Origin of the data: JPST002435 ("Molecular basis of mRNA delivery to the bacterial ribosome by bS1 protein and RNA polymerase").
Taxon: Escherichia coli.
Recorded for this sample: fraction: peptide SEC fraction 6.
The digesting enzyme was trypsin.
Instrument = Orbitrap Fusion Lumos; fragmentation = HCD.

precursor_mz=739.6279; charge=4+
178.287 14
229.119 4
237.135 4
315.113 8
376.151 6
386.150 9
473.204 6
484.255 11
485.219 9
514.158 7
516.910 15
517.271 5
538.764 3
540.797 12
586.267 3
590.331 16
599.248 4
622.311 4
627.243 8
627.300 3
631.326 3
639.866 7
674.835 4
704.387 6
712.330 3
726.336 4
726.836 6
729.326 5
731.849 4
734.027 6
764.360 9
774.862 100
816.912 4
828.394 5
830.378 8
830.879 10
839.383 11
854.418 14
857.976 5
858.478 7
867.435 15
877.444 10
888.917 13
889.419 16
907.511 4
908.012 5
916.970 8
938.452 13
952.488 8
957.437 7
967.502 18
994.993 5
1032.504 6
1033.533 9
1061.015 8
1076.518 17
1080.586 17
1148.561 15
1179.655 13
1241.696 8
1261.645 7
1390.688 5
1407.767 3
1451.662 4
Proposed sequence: HLGVGFDQLLVVEPPYDPELDFHYR
Confidence: probable, 90%
Theoretical neutral mass: 2954.4603 Da
Error: +7.5 ppm
Share of listed intensity explained: 60%
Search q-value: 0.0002
Source protein: Diaminopimelate epimerase (dapF, P0A6K2)
Protein's organism: Escherichia coli
Observed mass: 2954.482 Da
Residues whose order the peaks leave open: H1-Q8, P15-D17, P18-D21, F22-R25
Matched peaks:
229.119	internal VE
376.151	internal PYD
473.204	internal PPYD
484.255	b9^2
516.910	y12^3
538.764	y8^2
540.797	b10^2
590.331	b11^2
622.311	y4
639.866	b12^2
704.387	b13^2
726.336	y11^2
726.836	y11^2 M+1
774.862	y12^2
830.378	y13-H2O^2
830.879	y13-H2O^2 M+1
839.383	y13^2
854.418	b8
888.917	y14^2
889.419	y14^2 M+1
938.452	y15^2
967.502	b9
994.993	y16^2
1076.518	y8
1080.586	b10
1179.655	b11
1407.767	b13
1451.662	y11